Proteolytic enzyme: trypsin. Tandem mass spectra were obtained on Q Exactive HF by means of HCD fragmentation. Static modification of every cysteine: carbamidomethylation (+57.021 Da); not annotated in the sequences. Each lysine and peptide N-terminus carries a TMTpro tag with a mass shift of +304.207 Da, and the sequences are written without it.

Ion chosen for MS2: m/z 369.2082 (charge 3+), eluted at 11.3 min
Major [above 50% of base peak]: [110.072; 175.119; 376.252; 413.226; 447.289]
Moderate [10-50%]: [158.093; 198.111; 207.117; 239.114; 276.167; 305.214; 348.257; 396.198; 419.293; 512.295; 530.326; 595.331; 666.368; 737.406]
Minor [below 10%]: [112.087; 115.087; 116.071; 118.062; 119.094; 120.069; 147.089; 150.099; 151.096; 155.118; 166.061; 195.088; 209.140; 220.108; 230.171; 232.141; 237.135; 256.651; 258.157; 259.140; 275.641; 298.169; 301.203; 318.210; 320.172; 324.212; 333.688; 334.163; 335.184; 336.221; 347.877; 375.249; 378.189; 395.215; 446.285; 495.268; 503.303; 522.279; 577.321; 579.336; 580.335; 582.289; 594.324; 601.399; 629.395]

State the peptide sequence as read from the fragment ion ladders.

The 3+ precursor at m/z 369.2082 corresponds to a neutral mass of 1104.603 Da.

The y ladder begins at 19.018 (water plus a proton) and is read from the C-terminus:
y1 175.119: +156.101 = R
y2 276.167: +101.048 = T
y3 413.226: +137.059 = H
y4 512.295: +99.069 = V
How far from the last y ion to MH+? 593.32 = a gap, left open

The b series goes from the N-terminus, and its starting value is a proton (1.007):
b1 376.252: +375.245 = A with the terminal +304.21
b2 447.289: +71.037 = A
b3 594.324: +147.035 = M(+15.99)

It matches AAM(+15.99)VHTR, which is 1104.603 Da by calculation.

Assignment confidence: 0.99
Identified fragments:
| m/z | ion |
|---|---|
| 447.289 | b2 |
| 110.072 | immonium H |
| 376.252 | b1 |
| 413.226 | y3 |
| 175.119 | y1 |
| 276.167 | y2 |
| 530.326 | b3-CH4SO |
| 666.368 | y6-CH4SO |
| 512.295 | y4 |
| 207.117 | y3(2+) |
| 305.214 | tag ion |
| 595.331 | y5-CH4SO |
| 348.257 | a1 |
| 396.198 | y3-NH3 |
| 198.111 | y3-H2O(2+) |
| 419.293 | a2 |
| 239.114 | int(HT) |
| 158.093 | y1-NH3 |
| 112.087 | immonium R-NH3 |
| 237.135 | int(VH) |
| 594.324 | b3 |
| 259.140 | y2-NH3 |
| 395.215 | y3-H2O |
| 347.877 | precursor-CH4SO(3+) |
| 256.651 | y4(2+) |
| 258.157 | y2-H2O |
| 629.395 | b4-CH4SO |
| 495.268 | y4-NH3 |
| 209.140 | int(VH-CO) |